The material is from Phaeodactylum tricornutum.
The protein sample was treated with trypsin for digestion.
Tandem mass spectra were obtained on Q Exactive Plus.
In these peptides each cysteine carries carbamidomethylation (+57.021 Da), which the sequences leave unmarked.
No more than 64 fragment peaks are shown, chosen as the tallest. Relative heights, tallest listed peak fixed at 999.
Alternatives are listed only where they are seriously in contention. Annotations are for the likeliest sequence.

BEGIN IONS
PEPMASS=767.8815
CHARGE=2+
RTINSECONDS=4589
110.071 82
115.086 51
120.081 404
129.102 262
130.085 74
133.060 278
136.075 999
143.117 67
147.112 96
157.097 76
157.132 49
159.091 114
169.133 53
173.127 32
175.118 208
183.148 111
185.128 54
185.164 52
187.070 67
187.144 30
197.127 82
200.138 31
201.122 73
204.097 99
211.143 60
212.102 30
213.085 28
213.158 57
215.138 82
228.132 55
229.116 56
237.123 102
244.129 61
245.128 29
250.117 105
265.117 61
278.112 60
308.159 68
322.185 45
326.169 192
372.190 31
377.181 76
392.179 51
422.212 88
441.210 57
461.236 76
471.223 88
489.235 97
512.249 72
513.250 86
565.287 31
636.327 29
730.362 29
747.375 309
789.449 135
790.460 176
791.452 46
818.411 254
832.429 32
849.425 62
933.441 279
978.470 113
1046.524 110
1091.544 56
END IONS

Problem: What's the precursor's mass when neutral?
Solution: First m/z − 1.00728, then × 2: 1533.748 Da.

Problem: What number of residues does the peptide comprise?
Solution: Length: 14 residues.

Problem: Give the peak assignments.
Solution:
mz,ion
175.118,y1 +R
322.185,y2 +F
565.287,y4 +GW
636.327,y5 +A
849.425,y7 +NV
978.470,y8 +E
1091.544,y9 +I
157.097,b2 +GV
730.362,y13-H2O++
129.102,a2
228.132,internal VAG
120.081,immonium F
159.091,immonium W

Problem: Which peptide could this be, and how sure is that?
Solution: GVESAIENVAGWFR
Confidence in the match: fairly confident
Lower-ranked matches: none in contention

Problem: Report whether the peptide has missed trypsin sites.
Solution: Count: 0.

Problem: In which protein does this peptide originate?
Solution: DUF1995 domain-containing protein (PTTT1_LOCUS54651, A0A8J9SH41), residues 335 to 348.

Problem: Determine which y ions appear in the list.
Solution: y1, y2, y4, y5, y7, y8 and y9.

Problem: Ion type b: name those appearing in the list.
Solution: b2.